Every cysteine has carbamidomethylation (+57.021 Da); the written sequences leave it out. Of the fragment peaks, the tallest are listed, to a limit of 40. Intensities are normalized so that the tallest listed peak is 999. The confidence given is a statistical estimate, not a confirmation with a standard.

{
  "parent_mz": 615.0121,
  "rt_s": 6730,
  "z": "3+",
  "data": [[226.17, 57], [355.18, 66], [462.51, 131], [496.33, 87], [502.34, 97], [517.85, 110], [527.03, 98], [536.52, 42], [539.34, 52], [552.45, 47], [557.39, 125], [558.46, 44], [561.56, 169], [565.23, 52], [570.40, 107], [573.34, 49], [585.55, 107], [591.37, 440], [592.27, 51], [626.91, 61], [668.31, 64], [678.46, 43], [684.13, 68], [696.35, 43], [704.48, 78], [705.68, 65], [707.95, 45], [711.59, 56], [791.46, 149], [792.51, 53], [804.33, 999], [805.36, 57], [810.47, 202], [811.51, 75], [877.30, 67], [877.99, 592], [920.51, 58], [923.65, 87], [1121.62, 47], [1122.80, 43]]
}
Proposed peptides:
#1 DLKSIPGVIESLPKEFA	99%
Calculated mass: 1842.0139 Da | Explained intensity: 76% | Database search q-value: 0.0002 | Observed mass: 1842.014 Da | Order not shown by the fragments: D1-I5, P6-G7, P13-E15
Annotated peaks: 804.33 b15^2; 877.99 b16^2; 591.37 y5; 810.47 b8; 561.56 b11-18^2; 791.46 y7; 462.51 b9^2; 557.39 b5; 585.55 b16^3; 570.40 b11^2; 527.03 b10^2; 923.65 b9; 704.48 y6; 811.51 b8+i; 626.91 b12^2; 920.51 y8; 711.59 b7; 592.27 y5+i; 573.34 y5-18; 1121.62 b11-18; 558.46 b5+i

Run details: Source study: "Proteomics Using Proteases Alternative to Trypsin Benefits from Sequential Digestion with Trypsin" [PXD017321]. The sample is from Schizosaccharomyces pombe OY26. Recorded for this sample: strain: oy26; material: whole cell lysate; extract: in-gel digest with AspN. Peptides were produced with Asp-N as the protease. Instrument = LTQ Orbitrap Elite; fragmentation = CID. Fragment tolerance: 0.5 m/z.